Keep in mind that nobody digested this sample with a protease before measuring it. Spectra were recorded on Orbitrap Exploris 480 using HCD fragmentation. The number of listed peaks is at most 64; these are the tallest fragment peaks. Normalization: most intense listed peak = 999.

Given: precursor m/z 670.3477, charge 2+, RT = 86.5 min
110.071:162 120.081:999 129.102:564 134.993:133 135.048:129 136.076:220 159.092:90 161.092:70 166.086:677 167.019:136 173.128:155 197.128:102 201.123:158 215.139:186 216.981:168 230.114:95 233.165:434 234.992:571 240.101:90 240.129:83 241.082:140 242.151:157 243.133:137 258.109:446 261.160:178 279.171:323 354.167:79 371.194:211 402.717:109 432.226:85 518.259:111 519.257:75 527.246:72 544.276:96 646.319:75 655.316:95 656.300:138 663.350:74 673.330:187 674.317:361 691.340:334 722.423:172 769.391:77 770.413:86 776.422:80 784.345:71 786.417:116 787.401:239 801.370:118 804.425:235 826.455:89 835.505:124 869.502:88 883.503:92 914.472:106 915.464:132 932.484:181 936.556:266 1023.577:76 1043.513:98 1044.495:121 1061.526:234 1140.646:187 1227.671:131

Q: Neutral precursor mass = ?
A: 1338.681 Da; that is (m/z − 1.00728) times 2.

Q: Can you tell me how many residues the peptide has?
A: The peptide is 12 residues long.

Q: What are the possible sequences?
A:
1. FIGNSTAIQELF, 99%

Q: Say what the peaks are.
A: 166.086 y1, 279.171 y2, 261.160 b2, 432.226 b4, 519.257 b5, 691.340 b7, 804.425 b8, 932.484 b9, 1061.526 b10, 518.259 y4-18, 673.330 b7-18, 674.317 b7-17, 786.417 b8-18, 787.401 b8-17, 914.472 b9-18, 915.464 b9-17, 1043.513 b10-18, 1044.495 b10-17, 233.165 a2, 663.350 a7, 215.139 int. EL-28, 230.114 int. QE-28, 242.151 int. IQ, 243.133 int. EL, 258.109 int. QE, 371.194 int. IQE, 120.081 imm(F)

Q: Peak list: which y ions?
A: y1 and y2.